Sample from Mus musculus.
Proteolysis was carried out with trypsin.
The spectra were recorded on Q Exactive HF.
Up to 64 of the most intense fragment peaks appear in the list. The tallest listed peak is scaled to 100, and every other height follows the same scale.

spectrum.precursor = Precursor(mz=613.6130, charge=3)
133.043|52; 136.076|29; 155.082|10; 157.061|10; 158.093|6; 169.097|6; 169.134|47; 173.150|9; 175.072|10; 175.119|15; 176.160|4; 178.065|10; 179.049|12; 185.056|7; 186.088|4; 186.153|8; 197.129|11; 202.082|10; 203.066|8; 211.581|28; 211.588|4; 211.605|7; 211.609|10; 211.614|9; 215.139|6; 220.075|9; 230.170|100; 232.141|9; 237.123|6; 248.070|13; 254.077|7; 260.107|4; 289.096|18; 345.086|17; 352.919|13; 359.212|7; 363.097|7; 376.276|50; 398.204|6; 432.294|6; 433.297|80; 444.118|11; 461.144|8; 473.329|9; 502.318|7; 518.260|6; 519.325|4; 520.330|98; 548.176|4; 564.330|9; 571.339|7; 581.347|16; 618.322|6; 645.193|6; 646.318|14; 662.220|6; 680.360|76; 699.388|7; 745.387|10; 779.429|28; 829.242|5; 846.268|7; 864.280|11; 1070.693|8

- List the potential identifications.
  DSC(cam)QGDSGGPVVC(cam)SGK(tmt) (prob. 0.99)

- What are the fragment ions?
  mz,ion
230.170,cleaved tag
520.330,y3+
433.297,y2+
680.360,y4+
133.043,Imm-C(cam)
376.276,y1+
169.134,int(PV-CO)
779.429,y5+
289.096,int(C(cam)Q)
345.086,b3-H2O+
248.070,int(SC(cam))
197.129,int(PV)
864.280,b9+
175.072,a2+
202.082,int(SGG)
155.082,int(GP)
220.075,int(SC(cam)-CO)
203.066,b2+
461.144,int(C(cam)QGD)
185.056,b2-H2O+
363.097,b3+
846.268,b9-H2O+
502.318,y3-H2O+
158.093,int(QG-CO)
645.193,b6-H2O+
260.107,int(VC(cam))
548.176,b5+
186.088,int(QG)